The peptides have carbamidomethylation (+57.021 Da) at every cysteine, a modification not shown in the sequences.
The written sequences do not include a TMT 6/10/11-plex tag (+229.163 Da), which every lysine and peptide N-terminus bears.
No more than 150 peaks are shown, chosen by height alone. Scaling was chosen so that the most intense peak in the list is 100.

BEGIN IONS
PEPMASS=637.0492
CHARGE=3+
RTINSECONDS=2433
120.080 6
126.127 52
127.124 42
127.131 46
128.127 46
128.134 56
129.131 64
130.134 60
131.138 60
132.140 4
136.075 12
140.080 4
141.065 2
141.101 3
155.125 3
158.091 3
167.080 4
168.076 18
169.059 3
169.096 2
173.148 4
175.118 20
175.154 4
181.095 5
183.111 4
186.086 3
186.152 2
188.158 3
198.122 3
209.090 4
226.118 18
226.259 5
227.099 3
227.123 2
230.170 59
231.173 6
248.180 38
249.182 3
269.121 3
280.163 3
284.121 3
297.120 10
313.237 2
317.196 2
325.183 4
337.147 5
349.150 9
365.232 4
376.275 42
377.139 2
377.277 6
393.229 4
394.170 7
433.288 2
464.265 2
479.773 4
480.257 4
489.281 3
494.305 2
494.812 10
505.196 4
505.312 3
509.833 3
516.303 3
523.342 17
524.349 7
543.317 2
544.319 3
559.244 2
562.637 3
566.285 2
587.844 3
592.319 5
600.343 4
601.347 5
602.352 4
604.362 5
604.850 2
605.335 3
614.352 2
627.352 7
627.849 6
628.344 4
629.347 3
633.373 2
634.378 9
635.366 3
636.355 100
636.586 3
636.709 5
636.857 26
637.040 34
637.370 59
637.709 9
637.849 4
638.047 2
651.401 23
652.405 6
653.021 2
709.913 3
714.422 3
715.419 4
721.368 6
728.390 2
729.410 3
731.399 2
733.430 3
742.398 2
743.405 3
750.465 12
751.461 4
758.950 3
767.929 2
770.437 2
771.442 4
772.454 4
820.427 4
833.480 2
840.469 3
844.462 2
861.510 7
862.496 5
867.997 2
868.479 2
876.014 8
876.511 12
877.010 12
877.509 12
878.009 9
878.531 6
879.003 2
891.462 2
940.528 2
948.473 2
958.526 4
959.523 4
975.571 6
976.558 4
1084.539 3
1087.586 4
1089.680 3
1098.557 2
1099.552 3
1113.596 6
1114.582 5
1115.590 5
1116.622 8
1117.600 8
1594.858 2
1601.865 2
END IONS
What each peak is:
y1 376.28
y5++ 509.83
y6 1089.68
y10++ 758.95
b1 393.23
b2 464.27
b3 592.32
b4 721.37
b5 820.43
b6 891.46
b7 948.47
b9++ 709.91
y9-H2O++ 714.42
a1 365.23
parent+++ 637.04
imm Y 136.08
intact tag 230.17
reporter 126.13
reporter 127.12
reporter 127.13
reporter 128.13
reporter 128.13
reporter 129.13
reporter 130.13
reporter 131.14
reporter M+1 132.14
intact tag M+1 231.17
y1 M+1 377.28
parent+++ M+1 637.37
parent+++ M+2 637.71
parent+++ M+3 638.05
Proposed peptides:
* YAQEVAGLKDK (90%)
Calculated mass: 1908.1289 Da
Explained intensity: 49%
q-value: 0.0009
Source protein: CAP-Gly domain-containing linker protein 2 (CLIP2, Q9UDT6)
Location: 588-598
Species: Homo sapiens
Residues the ladder does not order: L8-K9

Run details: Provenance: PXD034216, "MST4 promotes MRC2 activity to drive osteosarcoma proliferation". The sample was obtained from Homo sapiens. Sample conditions: strain: SaOS-2; material: osteosarcoma cells; tmt mix: MST4 overexpression and empty vector control, three replicates each. Digestion enzyme: trypsin. Instrument used: Orbitrap Fusion. Fragmentation used: HCD.